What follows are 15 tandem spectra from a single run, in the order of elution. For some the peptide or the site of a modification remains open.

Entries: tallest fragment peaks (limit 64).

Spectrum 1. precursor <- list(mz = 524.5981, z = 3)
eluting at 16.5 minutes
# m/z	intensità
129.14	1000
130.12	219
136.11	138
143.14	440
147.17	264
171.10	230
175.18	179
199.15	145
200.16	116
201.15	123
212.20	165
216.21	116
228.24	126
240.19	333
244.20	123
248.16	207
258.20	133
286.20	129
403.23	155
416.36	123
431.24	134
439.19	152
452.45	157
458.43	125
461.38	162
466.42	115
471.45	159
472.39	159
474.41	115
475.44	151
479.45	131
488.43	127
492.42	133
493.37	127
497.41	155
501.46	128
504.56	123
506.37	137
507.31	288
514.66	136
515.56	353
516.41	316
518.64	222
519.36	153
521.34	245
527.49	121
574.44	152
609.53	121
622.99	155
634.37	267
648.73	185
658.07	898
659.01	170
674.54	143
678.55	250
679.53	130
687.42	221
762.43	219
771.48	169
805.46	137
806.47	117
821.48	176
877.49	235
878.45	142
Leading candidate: EKPADFIHDRDTK
Confidence in the match: low, 50%
Neutral mass: 1570.772 Da
Matched peaks: 147.17 (y1) | 248.16 (y2) | 519.36 (y4) | 634.37 (y5) | 771.48 (y6) | 609.53 (y10(2+)) | 658.07 (y11(2+)) | 258.20 (b2) | 527.49 (b9(2+)) | 129.14 (y1-H2O) | 240.19 (b2-H2O)

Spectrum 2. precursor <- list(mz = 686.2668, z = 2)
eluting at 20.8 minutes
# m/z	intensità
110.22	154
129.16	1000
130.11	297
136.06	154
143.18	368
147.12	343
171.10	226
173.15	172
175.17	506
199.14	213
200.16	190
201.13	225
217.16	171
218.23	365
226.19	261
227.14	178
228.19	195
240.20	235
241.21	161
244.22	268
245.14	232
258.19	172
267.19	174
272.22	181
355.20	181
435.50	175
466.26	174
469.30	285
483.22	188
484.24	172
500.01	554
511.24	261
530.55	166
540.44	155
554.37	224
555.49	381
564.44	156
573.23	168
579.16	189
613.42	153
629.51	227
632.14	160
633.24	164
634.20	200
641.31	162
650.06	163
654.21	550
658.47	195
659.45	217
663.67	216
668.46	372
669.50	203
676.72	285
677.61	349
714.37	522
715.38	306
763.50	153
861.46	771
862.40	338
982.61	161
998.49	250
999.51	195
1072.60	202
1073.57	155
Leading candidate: unknown
Neutral mass: 1370.519 Da

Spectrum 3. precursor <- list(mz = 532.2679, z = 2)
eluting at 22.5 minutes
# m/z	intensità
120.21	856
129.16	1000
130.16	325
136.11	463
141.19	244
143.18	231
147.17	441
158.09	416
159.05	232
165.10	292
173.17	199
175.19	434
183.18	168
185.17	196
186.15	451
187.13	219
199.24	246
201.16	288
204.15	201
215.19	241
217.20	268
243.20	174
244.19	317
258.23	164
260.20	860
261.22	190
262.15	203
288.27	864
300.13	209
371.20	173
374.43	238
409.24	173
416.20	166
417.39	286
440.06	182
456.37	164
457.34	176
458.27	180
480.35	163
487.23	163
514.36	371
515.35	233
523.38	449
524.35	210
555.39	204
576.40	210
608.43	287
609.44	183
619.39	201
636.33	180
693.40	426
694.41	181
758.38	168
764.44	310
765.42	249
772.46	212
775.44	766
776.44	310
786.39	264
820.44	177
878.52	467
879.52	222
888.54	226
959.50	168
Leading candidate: NANAGLFNSR
Confidence in the match: fairly high, 95%
PTMs: none
Monoisotopic mass: 1062.5207 Da
Error: +0.6 ppm
Bond coverage: 6 of 9
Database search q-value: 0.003
Neutral mass: 1062.521 Da
Matched peaks: 175.19 (y1) | 262.15 (y2) | 636.33 (y5) | 693.40 (y6) | 764.44 (y7) | 878.52 (y8) | 186.15 (b2) | 300.13 (b3) | 371.20 (b4) | 619.39 (y5-NH3) | 158.09 (a2) | 120.21 (immonium F) | 694.41 (y6 isotope) | 879.52 (y8 isotope)

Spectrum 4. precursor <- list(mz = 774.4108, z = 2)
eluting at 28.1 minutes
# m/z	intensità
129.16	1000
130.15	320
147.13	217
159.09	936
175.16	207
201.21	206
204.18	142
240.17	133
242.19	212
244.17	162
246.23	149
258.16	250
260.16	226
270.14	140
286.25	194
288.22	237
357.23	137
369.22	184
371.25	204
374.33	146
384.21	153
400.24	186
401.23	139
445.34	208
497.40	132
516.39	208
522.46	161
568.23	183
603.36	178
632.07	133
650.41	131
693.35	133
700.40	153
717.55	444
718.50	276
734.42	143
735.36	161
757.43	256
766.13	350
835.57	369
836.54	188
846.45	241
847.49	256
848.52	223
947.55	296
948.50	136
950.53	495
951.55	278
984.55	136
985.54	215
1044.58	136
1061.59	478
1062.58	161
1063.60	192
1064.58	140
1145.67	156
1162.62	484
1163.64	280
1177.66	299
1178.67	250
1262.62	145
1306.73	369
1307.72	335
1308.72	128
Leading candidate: IKENIDNAQFVTR
Confidence in the match: high, 99%
PTMs: none
Monoisotopic mass: 1546.8104 Da
Error: -2.1 ppm
Bond coverage: 8 of 12
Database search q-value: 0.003
Neutral mass: 1546.807 Da
Matched peaks: 175.16 (y1) | 522.46 (y4) | 650.41 (y5) | 835.57 (y7) | 950.53 (y8) | 1063.60 (y9) | 1177.66 (y10) | 1306.73 (y11) | 242.19 (b2) | 371.25 (b3) | 258.16 (y2-H2O) | 357.23 (y3-H2O or b6(2+)) | 836.54 (y7 isotope) | 951.55 (y8 isotope) | 1064.58 (y9 isotope) | 1178.67 (y10 isotope) | 1307.72 (y11 isotope)

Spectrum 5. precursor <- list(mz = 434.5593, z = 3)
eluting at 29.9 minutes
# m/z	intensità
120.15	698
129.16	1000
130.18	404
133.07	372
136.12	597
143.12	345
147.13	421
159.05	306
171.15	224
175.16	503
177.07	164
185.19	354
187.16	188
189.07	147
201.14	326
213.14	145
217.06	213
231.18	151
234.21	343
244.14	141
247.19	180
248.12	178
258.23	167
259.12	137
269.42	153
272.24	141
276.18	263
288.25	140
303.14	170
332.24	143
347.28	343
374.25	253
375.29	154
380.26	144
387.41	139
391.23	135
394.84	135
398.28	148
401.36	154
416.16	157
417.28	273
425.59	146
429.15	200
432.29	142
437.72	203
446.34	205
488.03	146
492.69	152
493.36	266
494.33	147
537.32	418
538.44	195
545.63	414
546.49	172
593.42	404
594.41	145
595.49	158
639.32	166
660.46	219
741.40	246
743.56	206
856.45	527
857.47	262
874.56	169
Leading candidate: VAFKDGFYQAR
Confidence in the match: low, 55%
Neutral mass: 1300.656 Da
Matched peaks: 175.16 (y1) | 374.25 (y3) | 537.32 (y4) | 269.42 (y4(2+)) | 741.40 (y6) | 856.45 (y7) | 492.69 (y8(2+)) | 171.15 (b2) | 446.34 (b4) | 143.12 (a2) | 120.15 (immonium F) | 136.12 (immonium Y) | 538.44 (y4 isotope) | 857.47 (y7 isotope)

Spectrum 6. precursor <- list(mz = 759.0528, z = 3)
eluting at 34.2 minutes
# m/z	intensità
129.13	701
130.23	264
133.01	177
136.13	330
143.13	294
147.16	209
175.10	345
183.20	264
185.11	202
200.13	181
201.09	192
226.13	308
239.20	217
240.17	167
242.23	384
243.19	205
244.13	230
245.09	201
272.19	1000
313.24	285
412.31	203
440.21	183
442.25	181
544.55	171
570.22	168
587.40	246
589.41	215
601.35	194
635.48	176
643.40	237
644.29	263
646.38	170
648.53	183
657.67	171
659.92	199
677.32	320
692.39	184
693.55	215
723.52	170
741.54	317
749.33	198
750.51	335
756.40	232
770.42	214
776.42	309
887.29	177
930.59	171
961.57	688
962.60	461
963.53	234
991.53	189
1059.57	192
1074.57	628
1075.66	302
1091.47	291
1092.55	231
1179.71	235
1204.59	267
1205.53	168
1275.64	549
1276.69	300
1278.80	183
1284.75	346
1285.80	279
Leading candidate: KGTC[Carbamidomethyl]AAC[Carbamidomethyl]NKPIIGQVC[Carbamidomethyl]TALGR
Confidence in the match: high, 98%
PTMs: carbamidomethylation on C4, carbamidomethylation on C7 and carbamidomethylation on C16
Monoisotopic mass: 2274.1395 Da
Error: -1.3 ppm
Bond coverage: 9 of 20
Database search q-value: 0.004
Neutral mass: 2274.137 Da
Matched peaks: 175.10 (y1) | 677.32 (y6) | 776.42 (y7) | 961.57 (y9) | 1074.57 (y10) | 1284.75 (y12) | 589.41 (b6) | 749.33 (b7) | 991.53 (b9) | 601.35 (b11(2+)) | 750.51 (b14(2+)) | 930.59 (b17(2+)) | 741.54 (b14-H2O(2+)) | 962.60 (y9 isotope) | 1075.66 (y10 isotope) | 1285.80 (y12 isotope)

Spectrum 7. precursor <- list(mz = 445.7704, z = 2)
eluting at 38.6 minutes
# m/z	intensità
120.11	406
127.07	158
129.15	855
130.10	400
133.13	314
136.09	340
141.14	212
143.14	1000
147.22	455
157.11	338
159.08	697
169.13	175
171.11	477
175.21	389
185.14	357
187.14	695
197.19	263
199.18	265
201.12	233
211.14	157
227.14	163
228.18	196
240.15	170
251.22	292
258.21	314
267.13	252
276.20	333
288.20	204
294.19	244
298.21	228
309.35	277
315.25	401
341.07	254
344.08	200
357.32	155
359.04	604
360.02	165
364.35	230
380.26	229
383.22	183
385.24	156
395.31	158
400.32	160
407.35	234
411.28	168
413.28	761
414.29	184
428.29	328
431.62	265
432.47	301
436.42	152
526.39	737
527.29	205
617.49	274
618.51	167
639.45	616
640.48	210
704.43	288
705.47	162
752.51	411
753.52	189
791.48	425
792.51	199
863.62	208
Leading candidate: no peptide assigned
Neutral mass: 889.526 Da

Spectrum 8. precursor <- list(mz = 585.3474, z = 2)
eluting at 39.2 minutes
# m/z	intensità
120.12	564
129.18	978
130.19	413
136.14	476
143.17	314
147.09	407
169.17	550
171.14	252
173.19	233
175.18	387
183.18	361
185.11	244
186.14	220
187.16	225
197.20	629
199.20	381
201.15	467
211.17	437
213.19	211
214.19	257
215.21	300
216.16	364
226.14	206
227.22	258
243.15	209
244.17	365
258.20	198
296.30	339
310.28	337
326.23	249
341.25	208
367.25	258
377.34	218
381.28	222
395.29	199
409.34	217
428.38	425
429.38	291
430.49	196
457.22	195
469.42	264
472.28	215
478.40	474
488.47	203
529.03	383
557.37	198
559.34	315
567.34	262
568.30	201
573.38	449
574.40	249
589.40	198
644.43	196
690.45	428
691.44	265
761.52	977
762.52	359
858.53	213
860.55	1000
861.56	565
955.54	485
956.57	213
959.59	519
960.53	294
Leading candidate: LPVVATVSVER
Confidence in the match: high, 98%
PTMs: none
Monoisotopic mass: 1168.6816 Da
Error: -1.1 ppm
Bond coverage: 7 of 10
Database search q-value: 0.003
Neutral mass: 1168.680 Da
Matched peaks: 175.18 (y1) | 589.40 (y5) | 690.45 (y6) | 761.52 (y7) | 860.55 (y8) | 959.59 (y9) | 529.03 (y10(2+)) | 211.17 (b2) | 310.28 (b3) | 409.34 (b4) | 472.28 (y4-H2O) | 183.18 (a2) | 381.28 (y7(2+) or a4) | 762.52 (y7 isotope) | 861.56 (y8 isotope) | 960.53 (y9 isotope)

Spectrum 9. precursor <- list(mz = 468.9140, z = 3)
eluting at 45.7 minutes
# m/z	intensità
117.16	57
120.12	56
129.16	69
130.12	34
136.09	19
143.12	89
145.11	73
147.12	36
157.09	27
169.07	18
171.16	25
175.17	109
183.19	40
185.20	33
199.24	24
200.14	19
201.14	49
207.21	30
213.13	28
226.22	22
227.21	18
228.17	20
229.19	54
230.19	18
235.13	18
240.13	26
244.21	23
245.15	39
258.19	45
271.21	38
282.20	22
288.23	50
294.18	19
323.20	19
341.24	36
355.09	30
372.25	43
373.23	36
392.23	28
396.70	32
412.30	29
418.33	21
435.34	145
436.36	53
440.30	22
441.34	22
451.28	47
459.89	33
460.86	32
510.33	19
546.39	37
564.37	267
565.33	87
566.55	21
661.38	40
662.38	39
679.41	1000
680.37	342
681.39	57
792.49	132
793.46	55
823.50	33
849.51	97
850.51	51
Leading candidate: no peptide assigned
Neutral mass: 1403.720 Da

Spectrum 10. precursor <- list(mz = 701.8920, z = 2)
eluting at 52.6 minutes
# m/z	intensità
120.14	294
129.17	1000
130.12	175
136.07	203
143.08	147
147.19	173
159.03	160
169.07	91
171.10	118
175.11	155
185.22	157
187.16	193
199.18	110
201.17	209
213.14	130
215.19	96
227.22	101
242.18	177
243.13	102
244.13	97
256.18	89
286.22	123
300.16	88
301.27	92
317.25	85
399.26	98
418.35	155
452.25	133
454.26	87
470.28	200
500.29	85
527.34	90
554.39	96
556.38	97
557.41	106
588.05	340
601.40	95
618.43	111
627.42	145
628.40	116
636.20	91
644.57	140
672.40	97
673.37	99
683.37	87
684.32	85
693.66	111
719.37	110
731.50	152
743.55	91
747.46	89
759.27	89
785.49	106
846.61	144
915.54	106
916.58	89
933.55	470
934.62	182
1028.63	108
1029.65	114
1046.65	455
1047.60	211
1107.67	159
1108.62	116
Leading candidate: DLKLSDLAETGLK
Confidence in the match: high, 99%
PTMs: none
Monoisotopic mass: 1401.7715 Da
Error: -1.5 ppm
Bond coverage: 10 of 12
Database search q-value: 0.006
Neutral mass: 1401.769 Da
Matched peaks: 147.19 (y1) | 317.25 (y3) | 418.35 (y4) | 618.43 (y6) | 731.50 (y7) | 846.61 (y8) | 933.55 (y9) | 1046.65 (y10) | 588.05 (y11(2+)) | 644.57 (y12(2+)) | 470.28 (b4) | 557.41 (b5) | 672.40 (b6) | 785.49 (b7) | 129.17 (y1-H2O) | 601.40 (y6-NH3) | 915.54 (y9-H2O) | 1028.63 (y10-H2O) | 1029.65 (y10-NH3) | 201.17 (a2) | 934.62 (y9 isotope) | 1047.60 (y10 isotope)

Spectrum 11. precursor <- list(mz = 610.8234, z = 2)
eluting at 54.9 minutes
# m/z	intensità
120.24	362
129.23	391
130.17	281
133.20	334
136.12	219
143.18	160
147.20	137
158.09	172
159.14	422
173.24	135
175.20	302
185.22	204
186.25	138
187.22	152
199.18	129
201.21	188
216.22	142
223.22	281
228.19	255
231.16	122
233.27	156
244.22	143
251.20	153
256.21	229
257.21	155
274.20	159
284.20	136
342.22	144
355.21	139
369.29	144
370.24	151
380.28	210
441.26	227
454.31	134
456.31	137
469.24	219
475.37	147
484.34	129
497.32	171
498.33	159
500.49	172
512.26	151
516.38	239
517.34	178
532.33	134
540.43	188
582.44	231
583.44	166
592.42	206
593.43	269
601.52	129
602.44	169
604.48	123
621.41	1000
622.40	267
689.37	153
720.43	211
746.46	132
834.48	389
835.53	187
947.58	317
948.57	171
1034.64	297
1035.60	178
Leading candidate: WSLNVPSYVR
Confidence in the match: fairly high, 95%
PTMs: none
Monoisotopic mass: 1219.6350 Da
Error: -2.2 ppm
Bond coverage: 6 of 9
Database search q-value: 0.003
Neutral mass: 1219.632 Da
Matched peaks: 175.20 (y1) | 621.41 (y5) | 720.43 (y6) | 834.48 (y7) | 947.58 (y8) | 1034.64 (y9) | 369.29 (b3-H2O) | 484.34 (b4-NH3) | 582.44 (b5-H2O) | 256.21 (b2-H2O or y2-H2O) | 274.20 (b2 or y2) | 136.12 (immonium Y) | 622.40 (y5 isotope) | 835.53 (y7 isotope) | 948.57 (y8 isotope) | 1035.60 (y9 isotope)

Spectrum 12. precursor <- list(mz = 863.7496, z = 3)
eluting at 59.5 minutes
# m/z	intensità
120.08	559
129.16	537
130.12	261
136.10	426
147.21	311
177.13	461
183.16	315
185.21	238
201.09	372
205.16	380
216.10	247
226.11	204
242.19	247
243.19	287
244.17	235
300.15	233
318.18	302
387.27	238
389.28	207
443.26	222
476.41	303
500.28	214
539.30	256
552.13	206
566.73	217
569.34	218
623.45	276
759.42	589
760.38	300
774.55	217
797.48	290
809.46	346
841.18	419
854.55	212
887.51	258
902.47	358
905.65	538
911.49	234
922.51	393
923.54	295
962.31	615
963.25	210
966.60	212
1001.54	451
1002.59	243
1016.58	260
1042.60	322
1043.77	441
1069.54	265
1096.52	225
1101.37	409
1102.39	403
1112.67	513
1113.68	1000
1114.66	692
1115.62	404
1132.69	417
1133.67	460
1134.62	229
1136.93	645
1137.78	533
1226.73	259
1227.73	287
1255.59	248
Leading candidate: GFIADYLEFYEEPKKPADEAEK
Confidence in the match: high, 99%
PTMs: none
Monoisotopic mass: 2588.2323 Da
Error: -2.0 ppm
Bond coverage: 12 of 21
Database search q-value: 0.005
Neutral mass: 2588.227 Da
Matched peaks: 147.21 (y1) | 476.41 (y4) | 759.42 (y7) | 887.51 (y8) | 1112.67 (y10) | 841.18 (y14(2+)) | 905.65 (y15(2+)) | 962.31 (y16(2+)) | 1043.77 (y17(2+)) | 1101.37 (y18(2+)) | 1136.93 (y19(2+)) | 205.16 (b2) | 318.18 (b3) | 389.28 (b4) | 129.16 (y1-H2O) | 300.15 (b3-H2O) | 177.13 (a2) | 120.08 (immonium F) | 136.10 (immonium Y) | 760.38 (y7 isotope)

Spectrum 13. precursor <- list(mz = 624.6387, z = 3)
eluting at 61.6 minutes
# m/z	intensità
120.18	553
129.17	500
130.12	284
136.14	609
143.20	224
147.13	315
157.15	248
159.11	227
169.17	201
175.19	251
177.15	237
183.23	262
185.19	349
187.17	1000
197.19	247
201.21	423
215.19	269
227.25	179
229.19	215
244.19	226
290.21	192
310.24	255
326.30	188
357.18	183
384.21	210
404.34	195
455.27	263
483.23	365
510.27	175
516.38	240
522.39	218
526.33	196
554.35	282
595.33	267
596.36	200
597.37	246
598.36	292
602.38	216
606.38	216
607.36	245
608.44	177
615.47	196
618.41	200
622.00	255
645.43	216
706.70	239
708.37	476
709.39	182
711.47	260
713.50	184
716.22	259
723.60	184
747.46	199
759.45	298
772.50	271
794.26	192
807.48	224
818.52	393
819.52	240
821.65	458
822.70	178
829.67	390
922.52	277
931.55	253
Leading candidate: unassigned
Neutral mass: 1870.894 Da

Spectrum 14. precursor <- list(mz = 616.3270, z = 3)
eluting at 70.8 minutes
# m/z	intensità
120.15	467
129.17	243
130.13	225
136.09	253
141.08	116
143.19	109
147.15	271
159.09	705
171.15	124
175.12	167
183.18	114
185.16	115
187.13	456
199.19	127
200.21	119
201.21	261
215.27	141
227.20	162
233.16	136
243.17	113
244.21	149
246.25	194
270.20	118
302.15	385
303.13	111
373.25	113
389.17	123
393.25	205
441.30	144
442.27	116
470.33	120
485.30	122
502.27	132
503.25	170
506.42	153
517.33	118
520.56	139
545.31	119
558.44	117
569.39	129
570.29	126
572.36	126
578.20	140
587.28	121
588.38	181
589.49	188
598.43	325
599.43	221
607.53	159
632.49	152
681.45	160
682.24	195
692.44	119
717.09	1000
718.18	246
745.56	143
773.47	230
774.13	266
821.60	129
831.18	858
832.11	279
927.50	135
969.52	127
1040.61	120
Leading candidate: DADIALRDGVEWLFVK
Confidence in the match: high, 99%
PTMs: none
Monoisotopic mass: 1845.9625 Da
Error: -1.8 ppm
Bond coverage: 11 of 15
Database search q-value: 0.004
Neutral mass: 1845.959 Da
Matched peaks: 147.15 (y1) | 246.25 (y2) | 393.25 (y3) | 506.42 (y4) | 692.44 (y5) | 821.60 (y6) | 681.45 (y11(2+)) | 717.09 (y12(2+)) | 773.47 (y13(2+)) | 831.18 (y14(2+)) | 187.13 (b2) | 302.15 (b3) | 927.50 (b9) | 129.17 (y1-H2O) | 578.20 (b11(2+) or y15(3+)) | 120.15 (immonium F) | 159.09 (immonium W)

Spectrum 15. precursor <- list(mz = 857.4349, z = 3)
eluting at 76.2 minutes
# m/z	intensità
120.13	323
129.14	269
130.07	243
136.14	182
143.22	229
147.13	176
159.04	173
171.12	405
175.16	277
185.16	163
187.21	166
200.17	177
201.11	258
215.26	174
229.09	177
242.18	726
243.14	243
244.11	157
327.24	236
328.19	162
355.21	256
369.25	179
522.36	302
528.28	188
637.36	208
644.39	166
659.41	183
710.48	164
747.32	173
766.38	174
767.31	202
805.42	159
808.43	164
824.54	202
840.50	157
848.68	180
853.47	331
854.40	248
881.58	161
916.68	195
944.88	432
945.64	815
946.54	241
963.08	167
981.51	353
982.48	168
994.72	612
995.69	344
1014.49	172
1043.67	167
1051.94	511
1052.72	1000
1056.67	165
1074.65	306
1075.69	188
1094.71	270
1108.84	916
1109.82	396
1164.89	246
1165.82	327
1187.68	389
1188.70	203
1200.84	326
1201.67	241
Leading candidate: none found
Neutral mass: 2569.283 Da

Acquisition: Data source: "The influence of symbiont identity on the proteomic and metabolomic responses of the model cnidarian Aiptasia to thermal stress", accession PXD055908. The sample was prepared from Exaiptasia diaphana. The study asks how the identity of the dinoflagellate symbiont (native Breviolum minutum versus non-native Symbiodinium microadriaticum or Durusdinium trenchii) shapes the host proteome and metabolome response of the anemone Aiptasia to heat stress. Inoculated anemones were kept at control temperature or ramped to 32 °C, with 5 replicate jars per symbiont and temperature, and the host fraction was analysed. The sample: material: host tissue fraction (symbionts removed). Enzyme: trypsin. Data were collected with HCD fragmentation on Orbitrap Fusion Lumos. Fragment tolerance: 0.5 m/z.